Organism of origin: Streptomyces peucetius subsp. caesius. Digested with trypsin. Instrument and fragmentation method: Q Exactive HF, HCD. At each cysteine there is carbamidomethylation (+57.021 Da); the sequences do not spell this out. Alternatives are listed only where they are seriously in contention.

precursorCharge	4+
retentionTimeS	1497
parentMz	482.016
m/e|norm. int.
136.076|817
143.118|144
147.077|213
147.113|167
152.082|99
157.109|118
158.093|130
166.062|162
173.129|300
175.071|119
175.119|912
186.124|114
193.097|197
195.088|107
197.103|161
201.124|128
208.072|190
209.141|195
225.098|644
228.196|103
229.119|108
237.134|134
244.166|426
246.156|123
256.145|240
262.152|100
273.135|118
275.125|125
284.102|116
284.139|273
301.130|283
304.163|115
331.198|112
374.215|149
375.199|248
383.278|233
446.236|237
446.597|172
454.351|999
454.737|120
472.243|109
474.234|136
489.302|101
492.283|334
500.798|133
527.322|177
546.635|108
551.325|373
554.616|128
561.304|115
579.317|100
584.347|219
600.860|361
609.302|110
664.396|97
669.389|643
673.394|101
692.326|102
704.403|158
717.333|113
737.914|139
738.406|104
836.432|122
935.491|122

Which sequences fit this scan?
{"SSIYHHVTGKEELLRR": 0.99}

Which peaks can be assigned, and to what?
175.119 y1, 136.076 Imm-Y, 669.389 y11++, 551.325 y9++, 600.860 y10++, 492.283 y12+++, 383.278 internal-LLR, 147.077 a2, 446.597 y11+++, 737.914 y12++, 500.798 y8++, 158.093 y1-NH3, 175.071 b2, 157.109 y1-H2O, 546.635 y13+++

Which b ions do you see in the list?
b2.